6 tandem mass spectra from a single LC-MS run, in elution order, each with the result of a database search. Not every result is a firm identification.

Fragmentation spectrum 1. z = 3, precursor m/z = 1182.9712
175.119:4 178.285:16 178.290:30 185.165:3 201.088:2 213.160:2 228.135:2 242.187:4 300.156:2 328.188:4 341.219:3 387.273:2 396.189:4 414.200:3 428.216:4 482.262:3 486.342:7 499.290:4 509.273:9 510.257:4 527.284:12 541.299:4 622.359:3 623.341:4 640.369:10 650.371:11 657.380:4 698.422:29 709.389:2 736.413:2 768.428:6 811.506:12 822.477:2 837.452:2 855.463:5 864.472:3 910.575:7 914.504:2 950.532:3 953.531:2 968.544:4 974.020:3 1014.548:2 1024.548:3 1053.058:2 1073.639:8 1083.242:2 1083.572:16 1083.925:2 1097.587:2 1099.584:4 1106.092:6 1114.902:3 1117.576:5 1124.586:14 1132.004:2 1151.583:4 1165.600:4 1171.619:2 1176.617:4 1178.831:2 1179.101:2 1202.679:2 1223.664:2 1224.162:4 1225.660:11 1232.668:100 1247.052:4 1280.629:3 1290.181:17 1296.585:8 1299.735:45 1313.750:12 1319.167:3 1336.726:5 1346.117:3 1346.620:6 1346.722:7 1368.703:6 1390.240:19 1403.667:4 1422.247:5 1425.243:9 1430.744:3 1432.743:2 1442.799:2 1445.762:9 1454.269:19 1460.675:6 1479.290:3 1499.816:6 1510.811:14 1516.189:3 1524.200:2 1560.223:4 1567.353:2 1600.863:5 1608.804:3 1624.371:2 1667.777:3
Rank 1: EAVNLIQSLDPRPGQSIQTGE(me)PEYVIPDVLVR
Est. probability: 90%
Monoisotopic mass: 3545.8730 Da; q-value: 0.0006; Order not fixed by the main ion series: E1-A2, P11-R12, P13-Q18, P27-D28, L30-V31
Annotated peaks: y1 (175.119), internal VI-CO (185.165), b2 (201.088), internal VI (213.160), internal NL (228.135), b3 (300.156), internal DVL (328.188), internal NLI (341.219), y3 (387.273), b4-H2O (396.189), b4 (414.200), y4 (486.342), a5 (499.290), b5-H2O (509.273), b5-NH3 (510.257), b5 (527.284), b6-H2O (622.359), b6-NH3 (623.341), b6 (640.369), y11++ (650.371), y6 (698.422), b7 (768.428), y7 (811.506), b8-H2O (837.452), b8 (855.463), y8 (910.575), b9-H2O (950.532), b9 (968.544), b18++ (974.020), b19++ (1024.548), b20++ (1053.058), y9 (1073.639), b10 (1083.572), y20-NH3++ (1097.587), y20++ (1106.092), b21++ (1124.586), y10 (1202.679), y22-H2O++ (1223.664), y22-NH3++ (1224.162), y22++ (1232.668), y23++ (1290.181), y11 (1299.735), b24++ (1319.167), b12 (1336.726), y24++ (1346.722), b25++ (1368.703), y25++ (1390.240), b26++ (1425.243), y12 (1442.799), y26-NH3++ (1445.762), y26++ (1454.269), y13 (1499.816), y27++ (1510.811), y28++ (1567.353), y14 (1600.863), y29++ (1624.371)

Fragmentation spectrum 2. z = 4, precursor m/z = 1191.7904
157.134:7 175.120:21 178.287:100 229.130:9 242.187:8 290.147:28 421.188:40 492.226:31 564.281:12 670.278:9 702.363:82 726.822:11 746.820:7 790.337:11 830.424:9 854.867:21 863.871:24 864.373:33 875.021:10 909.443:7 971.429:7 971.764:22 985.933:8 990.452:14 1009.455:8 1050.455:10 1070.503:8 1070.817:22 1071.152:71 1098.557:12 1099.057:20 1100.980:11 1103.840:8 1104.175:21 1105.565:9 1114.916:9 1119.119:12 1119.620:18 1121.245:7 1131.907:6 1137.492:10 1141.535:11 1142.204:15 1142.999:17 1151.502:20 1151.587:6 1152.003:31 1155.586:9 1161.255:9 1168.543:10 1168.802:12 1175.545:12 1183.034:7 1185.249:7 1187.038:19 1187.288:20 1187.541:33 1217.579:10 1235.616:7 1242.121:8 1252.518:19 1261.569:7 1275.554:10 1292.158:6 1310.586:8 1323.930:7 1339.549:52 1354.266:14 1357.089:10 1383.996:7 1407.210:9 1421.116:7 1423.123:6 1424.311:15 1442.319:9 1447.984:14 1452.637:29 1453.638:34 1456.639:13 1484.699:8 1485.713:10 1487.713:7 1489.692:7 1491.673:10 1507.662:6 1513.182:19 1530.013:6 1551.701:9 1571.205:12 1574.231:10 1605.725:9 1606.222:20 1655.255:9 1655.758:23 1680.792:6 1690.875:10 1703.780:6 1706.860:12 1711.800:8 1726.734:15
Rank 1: HDREQYQLFC(cam)DSFPFETTPDQAQAINAVLSDM(ox)C(cam)QPLAMDR selected as M+3
Est. probability: 98%
Monoisotopic mass: 4760.1040 Da; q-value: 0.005; Order not fixed by the main ion series: H1-L8, C10-D11, P14-F15, P19-A22, N26-A27, P35-L36
Annotated peaks: y1 (175.120), y2 (290.147), y3 (421.188), y4 (492.226), y11++ (670.278), y6 (702.363), y12++ (726.822), b11++ (746.820), b12++ (790.337), y7 (830.424), b13-H2O++ (854.867), b13++ (863.871), b13++ isotope (864.373), b24+++ (971.429), b24+++ isotope (971.764), b15++ (985.933), y8 (990.452), b16++ (1050.455), b8 (1070.503), b27+++ (1070.817), b27+++ isotope (1071.152), b17++ (1100.980), b28+++ (1103.840), b28+++ isotope (1104.175), y9 (1137.492), b29+++ (1141.535), b18-NH3++ (1142.999), b18++ (1151.502), b18++ isotope (1152.003), b9 (1217.579), y10 (1252.518), y11-CH4SO (1275.554), y11 (1339.549), b22++ (1357.089), b23++ (1421.116), y12 (1452.637), y12 isotope (1453.638), b24++ (1456.639), y13-CH4SO (1487.713), b25++ (1513.182), y13 (1551.701), b27++ (1605.725), b27++ isotope (1606.222), b28++ (1655.255), b28++ isotope (1655.758), b29++ (1711.800), b13 (1726.734)

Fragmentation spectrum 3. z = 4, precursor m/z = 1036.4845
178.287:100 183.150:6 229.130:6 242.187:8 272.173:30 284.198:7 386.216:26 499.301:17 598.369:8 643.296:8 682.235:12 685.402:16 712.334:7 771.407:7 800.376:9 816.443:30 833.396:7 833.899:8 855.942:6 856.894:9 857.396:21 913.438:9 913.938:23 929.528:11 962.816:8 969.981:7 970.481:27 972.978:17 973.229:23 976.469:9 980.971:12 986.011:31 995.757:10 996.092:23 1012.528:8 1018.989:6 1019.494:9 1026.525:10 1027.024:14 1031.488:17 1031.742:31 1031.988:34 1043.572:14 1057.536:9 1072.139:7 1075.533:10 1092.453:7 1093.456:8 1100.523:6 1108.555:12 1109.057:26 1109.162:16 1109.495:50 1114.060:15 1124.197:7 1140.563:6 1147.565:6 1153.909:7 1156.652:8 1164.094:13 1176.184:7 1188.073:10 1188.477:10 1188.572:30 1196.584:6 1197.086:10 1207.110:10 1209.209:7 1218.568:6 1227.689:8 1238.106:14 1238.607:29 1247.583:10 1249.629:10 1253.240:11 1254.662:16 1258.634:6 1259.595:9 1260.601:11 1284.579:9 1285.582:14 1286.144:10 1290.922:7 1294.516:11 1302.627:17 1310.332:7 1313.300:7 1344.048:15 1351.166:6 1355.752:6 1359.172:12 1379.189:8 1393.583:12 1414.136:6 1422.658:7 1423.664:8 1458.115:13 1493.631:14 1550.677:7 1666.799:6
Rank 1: HIDGDFEFETYYSLSC(cam)HNC(cam)PDVVQALNLMSVLNPR selected as M+2
Est. probability: 90%
Monoisotopic mass: 4139.8816 Da; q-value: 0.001; Order not fixed by the main ion series: H1-C19, P20-D21, P34-R35
Annotated peaks: y2 (272.173), y3 (386.216), y4 (499.301), y5 (598.369), y6 (685.402), y7 (816.443), y8 (929.528), b25+++ (995.757), b25+++ isotope (996.092), prec-H2O++++ (1031.488), prec-H2O++++ isotope (1031.742), prec-H2O++++ 2nd isotope (1031.988), y9 (1043.572), b28+++ (1109.162), b28+++ isotope (1109.495), y10 (1156.652), b19++ (1188.477), y11 (1227.689), b21++ (1294.516), b22++ (1344.048), y12 (1355.752), b23++ (1393.583)

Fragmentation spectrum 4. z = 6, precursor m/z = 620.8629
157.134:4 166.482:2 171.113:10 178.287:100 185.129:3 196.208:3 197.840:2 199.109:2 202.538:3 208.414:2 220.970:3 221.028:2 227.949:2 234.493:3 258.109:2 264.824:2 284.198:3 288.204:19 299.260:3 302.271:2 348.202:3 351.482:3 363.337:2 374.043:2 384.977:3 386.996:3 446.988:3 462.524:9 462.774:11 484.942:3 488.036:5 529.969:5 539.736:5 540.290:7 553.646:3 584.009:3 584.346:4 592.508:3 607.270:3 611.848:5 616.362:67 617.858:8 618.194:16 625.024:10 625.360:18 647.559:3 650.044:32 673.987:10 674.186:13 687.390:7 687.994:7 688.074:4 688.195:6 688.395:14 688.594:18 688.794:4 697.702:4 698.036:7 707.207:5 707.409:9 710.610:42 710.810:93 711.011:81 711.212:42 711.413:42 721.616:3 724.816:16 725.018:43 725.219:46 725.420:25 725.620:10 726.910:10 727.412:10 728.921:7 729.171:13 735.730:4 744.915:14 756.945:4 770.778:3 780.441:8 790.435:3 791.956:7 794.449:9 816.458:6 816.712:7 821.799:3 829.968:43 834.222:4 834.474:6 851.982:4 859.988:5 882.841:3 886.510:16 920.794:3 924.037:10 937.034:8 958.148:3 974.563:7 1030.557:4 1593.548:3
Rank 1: VALATTHLPLRDIADAITPALLHEVIAILHHDLR selected as M+1
Est. probability: 90%
Monoisotopic mass: 3718.1046 Da; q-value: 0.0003; Order not fixed by the main ion series: V1-A2, A4-D15, A20-L22, H23-I26, A27-I28, L29-H30, H31-D32, L33-R34
Annotated peaks: b2 (171.113), internal ADA (258.109), b3 (284.198), y2 (288.204), internal HLP (348.202), y12+++ (484.942), b15+++ (529.969), y4 (540.290), b16+++ (553.646), y15+++ (584.009), y15+++ isotope (584.346), y16+++ (616.362), prec-NH3^6 (617.858), b18+++ (625.024), b18+++ isotope (625.360), y17+++ (650.044), y19+++ (711.413), y12++ (726.910), y12++ isotope (727.412), y6 (790.435), b15++ (794.449), b16++ (829.968), b17++ (886.510), y16++ (924.037), b18++ (937.034), y8 (974.563)

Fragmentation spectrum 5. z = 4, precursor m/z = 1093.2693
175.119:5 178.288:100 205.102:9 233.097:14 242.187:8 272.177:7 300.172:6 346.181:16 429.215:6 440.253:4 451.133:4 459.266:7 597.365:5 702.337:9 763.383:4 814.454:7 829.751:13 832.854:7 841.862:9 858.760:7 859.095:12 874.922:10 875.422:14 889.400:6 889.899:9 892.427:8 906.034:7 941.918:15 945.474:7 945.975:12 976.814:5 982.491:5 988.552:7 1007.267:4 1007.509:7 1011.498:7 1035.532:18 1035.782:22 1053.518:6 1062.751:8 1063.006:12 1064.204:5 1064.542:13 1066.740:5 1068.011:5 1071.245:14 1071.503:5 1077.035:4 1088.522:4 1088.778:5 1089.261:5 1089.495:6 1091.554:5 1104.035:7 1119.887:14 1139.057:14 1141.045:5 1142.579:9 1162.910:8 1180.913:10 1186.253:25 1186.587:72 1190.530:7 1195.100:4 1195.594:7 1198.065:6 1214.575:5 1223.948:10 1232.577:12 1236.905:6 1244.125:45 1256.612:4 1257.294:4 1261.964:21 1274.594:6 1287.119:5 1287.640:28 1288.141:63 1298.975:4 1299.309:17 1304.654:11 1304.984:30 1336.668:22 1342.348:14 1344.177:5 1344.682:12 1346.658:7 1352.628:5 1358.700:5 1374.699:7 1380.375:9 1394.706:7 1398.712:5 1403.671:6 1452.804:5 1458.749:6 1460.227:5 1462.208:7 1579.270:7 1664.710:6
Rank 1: LEAGMNLYGQEMDETISPLAANMGWTIAWEPADRDFIGR selected as M+1
Est. probability: 90%
Monoisotopic mass: 4368.0290 Da; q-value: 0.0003; Order not fixed by the main ion series: L1-A3, G4-Y8, G9-M12, D13-E14, N22-M23, G24-G38
Annotated peaks: y1 (175.119), y22+++ (829.751), y23+++ (858.760), y23+++ isotope (859.095), b8 (892.427), y16++ (945.474), y16++ isotope (945.975), y27+++ (1011.498), y18++ (1068.011), prec-H2O++++ (1088.522), prec-H2O++++ isotope (1088.778), y20++ (1139.057), y21-H2O++ (1186.587), y21++ (1195.594), y22++ (1244.125), y23++ (1287.640), y23++ isotope (1288.141), y24++ (1344.177), y24++ isotope (1344.682), y36+++ (1352.628), y25++ (1394.706), b15-H2O (1664.710)

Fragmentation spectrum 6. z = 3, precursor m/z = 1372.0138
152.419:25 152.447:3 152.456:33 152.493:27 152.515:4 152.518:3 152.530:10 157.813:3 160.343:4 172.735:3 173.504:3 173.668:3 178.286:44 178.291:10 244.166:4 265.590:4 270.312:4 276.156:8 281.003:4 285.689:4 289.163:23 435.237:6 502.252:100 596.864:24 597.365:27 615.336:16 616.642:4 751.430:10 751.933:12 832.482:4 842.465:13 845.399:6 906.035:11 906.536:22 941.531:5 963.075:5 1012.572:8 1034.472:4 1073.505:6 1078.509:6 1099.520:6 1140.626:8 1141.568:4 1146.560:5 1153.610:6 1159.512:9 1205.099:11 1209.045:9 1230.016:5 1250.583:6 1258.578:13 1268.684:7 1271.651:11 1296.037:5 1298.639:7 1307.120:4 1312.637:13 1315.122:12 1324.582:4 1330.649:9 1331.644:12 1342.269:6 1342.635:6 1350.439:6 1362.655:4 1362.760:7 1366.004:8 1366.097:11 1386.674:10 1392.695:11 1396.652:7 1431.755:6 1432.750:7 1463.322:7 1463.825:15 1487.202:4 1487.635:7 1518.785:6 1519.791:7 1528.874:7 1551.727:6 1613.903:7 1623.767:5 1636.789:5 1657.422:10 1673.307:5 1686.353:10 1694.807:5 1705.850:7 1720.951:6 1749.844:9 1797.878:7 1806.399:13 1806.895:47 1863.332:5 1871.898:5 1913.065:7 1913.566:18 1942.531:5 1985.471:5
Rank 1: AHWSTVYLDGSLPDSQ(deam)IYYLVDASYQQAVNLLPEEK
Est. probability: 50%
Alternatives: AHWSTVYLDGSLPDSQIYYLVDASYQQAVNLLPEEK selected as M+1 (35%)
Either deamidation, or the instrument picked a heavier isotope.
Annotated peaks under the best match: y2 (276.156), y4 (502.252), y5 (615.336), y7 (842.465), b7 (845.399), y8 (941.531), y9 (1012.572), b9 (1073.505), b19++ (1099.520), y10 (1140.626), y11 (1268.684), b23++ (1298.639), b12-H2O (1312.637), b12 (1330.649), b12 isotope (1331.644), prec-H2O+++ (1366.004), y24++ (1392.695), y12 (1431.755), y12 isotope (1432.750), y13 (1518.785), y13 isotope (1519.791), b27++ (1551.727), b29++ (1636.789), b32-H2O++ (1797.878), b32++ (1806.895), b17 (1871.898)

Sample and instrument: The sample was sourced from Escherichia coli. The sample: fraction: peptide SEC fraction 5. The digest was prepared with trypsin. Instrument = Orbitrap Fusion Lumos; fragmentation = HCD.